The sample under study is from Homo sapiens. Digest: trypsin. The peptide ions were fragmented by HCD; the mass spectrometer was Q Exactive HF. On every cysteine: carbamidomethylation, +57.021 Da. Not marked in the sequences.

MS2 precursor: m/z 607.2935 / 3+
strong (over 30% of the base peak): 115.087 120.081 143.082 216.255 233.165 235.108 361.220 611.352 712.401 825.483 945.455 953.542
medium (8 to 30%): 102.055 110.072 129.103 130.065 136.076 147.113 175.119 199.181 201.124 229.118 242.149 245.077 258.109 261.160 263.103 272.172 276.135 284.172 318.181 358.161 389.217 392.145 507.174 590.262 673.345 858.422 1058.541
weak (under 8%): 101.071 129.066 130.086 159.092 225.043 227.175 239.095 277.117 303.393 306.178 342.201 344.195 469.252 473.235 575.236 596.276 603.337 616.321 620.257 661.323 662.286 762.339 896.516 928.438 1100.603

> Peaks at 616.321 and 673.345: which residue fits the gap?
The separation is 57.024, consistent with glycine (G) at residue mass 57.021.

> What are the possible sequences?
AADFEDLLSGQGFNAHK, probability 99%

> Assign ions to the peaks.
immonium Q	101.071
immonium E	102.055
immonium H	110.072
a2	115.087
immonium F	120.081
y1-H2O	129.103
y1-NH3	130.086
b2	143.082
y1	147.113
b3	258.109
y2	284.172
internal DLL	342.201
internal EDL	358.161
internal DFE	392.145
y4	469.252
y9++	473.235
internal DFED	507.174
y5	616.321
y6	673.345
b7	762.339
y8	858.422
y9-NH3	928.438
y9	945.455
y10	1058.541
Apparently also in the isolation window: LFGALTPLEPR/2 at m/z 607.35, with y1 175.119, b2 261.160, y2 272.172, b3 318.181, b4 389.217, y5 611.352, y6 712.401, y7 825.483, y8 896.516, y9 953.542